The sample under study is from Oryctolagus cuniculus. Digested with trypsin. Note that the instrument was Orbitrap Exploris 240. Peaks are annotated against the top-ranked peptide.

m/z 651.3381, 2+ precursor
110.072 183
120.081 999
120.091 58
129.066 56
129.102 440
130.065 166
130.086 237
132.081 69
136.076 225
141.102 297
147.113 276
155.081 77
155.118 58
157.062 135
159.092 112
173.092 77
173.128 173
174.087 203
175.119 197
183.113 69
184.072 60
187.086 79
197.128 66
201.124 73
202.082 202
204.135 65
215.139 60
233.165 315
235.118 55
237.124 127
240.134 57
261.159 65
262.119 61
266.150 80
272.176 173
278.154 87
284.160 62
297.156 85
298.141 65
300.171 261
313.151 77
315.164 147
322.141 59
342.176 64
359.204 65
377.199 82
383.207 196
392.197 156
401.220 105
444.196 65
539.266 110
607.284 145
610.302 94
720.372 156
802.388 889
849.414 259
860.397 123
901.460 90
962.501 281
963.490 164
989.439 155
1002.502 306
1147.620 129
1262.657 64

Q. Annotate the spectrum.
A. 175.12 (y1) | 359.20 (y3) | 802.39 (y7) | 901.46 (y8) | 1002.50 (y9) | 300.17 (b2) | 401.22 (b3) | 342.18 (y3-NH3) | 383.21 (b3-H2O) | 272.18 (a2) | 313.15 (internal PTN) | 159.09 (immonium W)

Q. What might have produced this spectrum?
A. LWTVPTNMPSR (confidence 99%)
Probably co-isolated: NSLESYAFNMK [z=2] - 147.11 (y1) | 202.08 (b2) | 278.15 (y2) | 315.16 (b3) | 392.20 (y3) | 539.27 (y4) | 610.30 (y5) | 860.40 (y7) | 989.44 (y8)